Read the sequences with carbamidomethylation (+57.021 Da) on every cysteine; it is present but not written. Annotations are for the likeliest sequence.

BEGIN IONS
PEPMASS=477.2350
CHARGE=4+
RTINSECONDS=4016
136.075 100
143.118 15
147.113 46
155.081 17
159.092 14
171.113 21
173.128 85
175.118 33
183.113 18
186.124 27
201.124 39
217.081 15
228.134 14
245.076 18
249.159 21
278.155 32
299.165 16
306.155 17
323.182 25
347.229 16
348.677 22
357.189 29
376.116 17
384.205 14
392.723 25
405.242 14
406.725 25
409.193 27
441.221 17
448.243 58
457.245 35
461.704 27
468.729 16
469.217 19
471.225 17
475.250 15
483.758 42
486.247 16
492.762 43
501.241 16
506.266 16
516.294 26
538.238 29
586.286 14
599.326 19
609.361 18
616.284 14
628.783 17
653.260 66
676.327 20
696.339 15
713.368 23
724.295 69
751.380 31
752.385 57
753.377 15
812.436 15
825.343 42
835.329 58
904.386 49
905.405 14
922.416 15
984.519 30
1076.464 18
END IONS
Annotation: 136.08 Y immonium, 147.11 y_1+, 173.13 VT-CO internal, 183.11 VT-H2O internal, 186.12 b_2+, 201.12 VT internal, 217.08 DE-CO internal, 228.13 LN internal, 245.08 DE internal, 278.16 y_2+, 306.16 b_3-NH3+, 323.18 b_3+, 348.68 b_6-NH3++, 357.19 b_6++, 376.12 DEM internal, 406.73 b_7++, 409.19 y_3+, 448.24 b_8-H2O++, 457.25 b_8++, 461.70 y_8++, 469.22 b_4-NH3+, 483.76 b_9-H2O++, 486.25 b_4+, 492.76 b_9++, 538.24 y_4+, 599.33 b_5+, 653.26 y_5+, 676.33 b_13-NH3++, 696.34 b_6-NH3+, 713.37 b_6+, 724.30 y_6+, 812.44 b_7+, 825.34 y_7+, 904.39 y_8-H2O+, 922.42 y_8+, 984.52 b_9+, 1076.46 y_10-H2O+
Best candidate: KGHYLNVTAPTADEMMK (prob. 99%)
Precursor error: -0.8 ppm
Bond coverage: 15 of 16

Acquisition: Cleaved with trypsin. For these measurements the instrument was Q Exactive HF and fragmentation was done by HCD.